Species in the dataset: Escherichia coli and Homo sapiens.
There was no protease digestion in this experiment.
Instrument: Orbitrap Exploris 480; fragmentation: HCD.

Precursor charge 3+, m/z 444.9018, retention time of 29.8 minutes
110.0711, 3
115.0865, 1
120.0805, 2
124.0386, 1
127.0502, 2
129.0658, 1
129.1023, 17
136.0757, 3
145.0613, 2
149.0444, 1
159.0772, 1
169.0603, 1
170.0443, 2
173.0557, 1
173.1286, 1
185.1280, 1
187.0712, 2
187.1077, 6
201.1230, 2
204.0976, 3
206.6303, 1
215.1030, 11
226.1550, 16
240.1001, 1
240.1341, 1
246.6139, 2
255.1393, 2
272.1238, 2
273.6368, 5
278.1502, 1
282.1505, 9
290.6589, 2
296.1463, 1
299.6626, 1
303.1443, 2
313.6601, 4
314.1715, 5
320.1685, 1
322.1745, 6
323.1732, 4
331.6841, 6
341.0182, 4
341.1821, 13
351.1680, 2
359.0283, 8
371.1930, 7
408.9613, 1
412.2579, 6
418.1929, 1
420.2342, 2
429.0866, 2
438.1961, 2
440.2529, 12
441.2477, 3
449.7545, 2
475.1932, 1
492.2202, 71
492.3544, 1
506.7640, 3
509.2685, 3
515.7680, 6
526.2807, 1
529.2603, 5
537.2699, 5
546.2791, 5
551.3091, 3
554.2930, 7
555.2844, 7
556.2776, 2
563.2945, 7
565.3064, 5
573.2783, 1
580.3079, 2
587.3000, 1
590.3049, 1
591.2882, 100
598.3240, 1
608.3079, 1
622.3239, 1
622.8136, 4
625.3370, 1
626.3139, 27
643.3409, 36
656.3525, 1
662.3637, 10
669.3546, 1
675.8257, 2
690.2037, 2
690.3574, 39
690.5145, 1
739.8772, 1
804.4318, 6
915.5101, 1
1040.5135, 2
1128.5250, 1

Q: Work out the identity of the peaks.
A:
ion	m/z
imm. Y	136.0757
GD-CO internal	145.0613
GD internal	173.0557
y2-NH3	187.0712
DV-CO internal	187.1077
y2	204.0976
DV internal	215.1030
PK internal	226.1550
b4++	246.6139
GDV internal	272.1238
b5++	296.1463
b2-NH3	303.1443
y6-NH3++	313.6601
DVV internal	314.1715
b2	320.1685
y6++	322.1745
PKD internal	341.1821
GDVV internal	371.1930
y4	418.1929
VPKD internal	440.2529
b4-NH3	475.1932
b4	492.2202
b9-H2O++	506.7640
b9++	515.7680
y5-NH3	529.2603
PKDVN internal	554.2930
a5	563.2945
b10++	565.3064
b5-H2O	573.2783
b5	591.2882
b11++	622.3239
y6-NH3	626.3139
y6	643.3409
a6	662.3637
b6	690.3574
b8	915.5101

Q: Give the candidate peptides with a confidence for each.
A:
#1 YRGDVVPKDVNA | 0.99

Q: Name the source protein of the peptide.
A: Tubulin alpha-1A chain (TUBA1A, Q71U36, Homo sapiens), residues 319 to 330; it is shared, with other genes numbering 5.

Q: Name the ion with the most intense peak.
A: The peak at m/z 591.2882 belongs to b5, i.e. the first 5 residues (YRGDV), charge 1+.